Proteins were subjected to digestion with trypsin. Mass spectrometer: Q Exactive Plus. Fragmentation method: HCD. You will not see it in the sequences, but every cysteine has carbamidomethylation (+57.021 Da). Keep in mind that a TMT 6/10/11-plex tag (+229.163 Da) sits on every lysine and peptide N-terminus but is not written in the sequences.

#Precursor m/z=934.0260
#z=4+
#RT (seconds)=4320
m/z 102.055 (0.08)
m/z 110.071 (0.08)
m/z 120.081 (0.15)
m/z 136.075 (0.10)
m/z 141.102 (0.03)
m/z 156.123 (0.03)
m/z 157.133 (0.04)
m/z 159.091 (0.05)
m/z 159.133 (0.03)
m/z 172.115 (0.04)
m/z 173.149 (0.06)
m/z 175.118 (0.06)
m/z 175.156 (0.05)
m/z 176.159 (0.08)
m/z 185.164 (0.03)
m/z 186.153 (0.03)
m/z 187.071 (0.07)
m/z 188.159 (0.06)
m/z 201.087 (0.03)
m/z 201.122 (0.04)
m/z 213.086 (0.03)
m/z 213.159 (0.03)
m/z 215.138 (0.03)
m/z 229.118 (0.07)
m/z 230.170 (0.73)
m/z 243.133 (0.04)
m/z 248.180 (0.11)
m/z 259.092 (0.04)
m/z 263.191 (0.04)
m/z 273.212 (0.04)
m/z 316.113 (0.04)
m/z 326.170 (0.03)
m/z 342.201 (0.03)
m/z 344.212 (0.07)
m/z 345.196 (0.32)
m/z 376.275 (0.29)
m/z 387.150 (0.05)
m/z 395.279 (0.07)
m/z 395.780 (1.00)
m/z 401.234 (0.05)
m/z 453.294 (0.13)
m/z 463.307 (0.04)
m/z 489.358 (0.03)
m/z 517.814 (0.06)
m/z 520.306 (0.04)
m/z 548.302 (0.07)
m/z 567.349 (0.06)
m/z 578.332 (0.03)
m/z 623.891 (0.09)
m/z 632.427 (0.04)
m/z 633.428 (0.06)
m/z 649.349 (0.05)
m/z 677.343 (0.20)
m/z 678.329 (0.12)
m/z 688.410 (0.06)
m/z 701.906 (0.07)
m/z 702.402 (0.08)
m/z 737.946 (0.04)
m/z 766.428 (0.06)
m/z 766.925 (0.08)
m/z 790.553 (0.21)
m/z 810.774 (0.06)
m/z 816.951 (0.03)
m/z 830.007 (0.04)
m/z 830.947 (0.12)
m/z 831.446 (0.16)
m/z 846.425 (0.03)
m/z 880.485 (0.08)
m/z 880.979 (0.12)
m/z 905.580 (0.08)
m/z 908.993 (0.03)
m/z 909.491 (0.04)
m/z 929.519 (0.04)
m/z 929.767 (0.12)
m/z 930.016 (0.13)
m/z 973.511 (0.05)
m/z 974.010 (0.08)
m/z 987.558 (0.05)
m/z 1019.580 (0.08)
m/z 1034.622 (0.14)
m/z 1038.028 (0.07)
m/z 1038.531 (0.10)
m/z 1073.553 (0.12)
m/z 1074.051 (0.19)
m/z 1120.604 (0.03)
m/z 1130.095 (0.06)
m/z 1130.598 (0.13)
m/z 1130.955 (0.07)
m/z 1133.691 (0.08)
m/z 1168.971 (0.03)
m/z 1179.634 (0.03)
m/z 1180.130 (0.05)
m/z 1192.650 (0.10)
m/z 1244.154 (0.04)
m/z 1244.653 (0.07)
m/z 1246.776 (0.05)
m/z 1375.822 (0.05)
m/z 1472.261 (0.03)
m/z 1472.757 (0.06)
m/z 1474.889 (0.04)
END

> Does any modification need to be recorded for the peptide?
Yes, the peptide has deamidation on N23.

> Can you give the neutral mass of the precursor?
Take the m/z, subtract 1.00728, multiply what remains by 4, and you get 3732.075 Da.

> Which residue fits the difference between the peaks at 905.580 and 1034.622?
The two peaks differ by 129.042; this matches glutamate (E), residue mass 129.043.

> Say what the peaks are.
{"376.275": "y1", "790.553": "y3", "395.780": "y3 2+", "905.580": "y4", "453.294": "y4 2+", "1034.622": "y5", "517.814": "y5 2+", "1133.691": "y6", "567.349": "y6 2+", "1246.776": "y7", "623.891": "y7 2+", "1375.822": "y8", "688.410": "y8 2+", "1474.889": "y9", "737.946": "y9 2+", "830.007": "y11 2+", "987.558": "y14 2+", "1019.580": "y22 3+", "344.212": "b1", "401.234": "b2", "548.302": "b3", "677.343": "b4", "701.906": "b9 2+", "766.428": "b10 2+", "830.947": "b11 2+", "880.485": "b12 2+", "908.993": "b13 2+", "973.511": "b14 2+", "1038.028": "b15 2+", "1073.553": "b16 2+", "1130.095": "b17 2+", "1179.634": "b18 2+", "1244.154": "b19 2+", "1472.261": "b23 2+", "520.306": "a3", "649.349": "a4", "929.519": "p-H2O 4+", "929.767": "p-NH3 4+", "185.164": "int IV-CO", "187.071": "int GE", "201.087": "int EA", "201.122": "int SL", "213.159": "int IV", "215.138": "int EL-CO", "229.118": "int EV", "243.133": "int EL", "259.092": "int EE", "316.113": "int GEE", "342.201": "int IVE", "387.150": "int GEEA", "102.055": "imm E", "120.081": "imm F", "230.170": "whole tag", "702.402": "b9 2+ iso1", "766.925": "b10 2+ iso1", "831.446": "b11 2+ iso1", "880.979": "b12 2+ iso1", "909.491": "b13 2+ iso1", "930.016": "p-NH3 4+ iso1", "974.010": "b14 2+ iso1", "1038.531": "b15 2+ iso1", "1074.051": "b16 2+ iso1", "1130.598": "b17 2+ iso1", "1180.130": "b18 2+ iso1", "1244.653": "b19 2+ iso1", "1472.757": "b23 2+ iso1"}

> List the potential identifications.
NGFEPASLKEEVGEEAIVELVEN[Deamidated]GKK - 99%

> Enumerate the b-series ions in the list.
b1, b2, b3, b4, b9, b10, b11, b12, b13, b14, b15, b16, b17, b18, b19 and b23.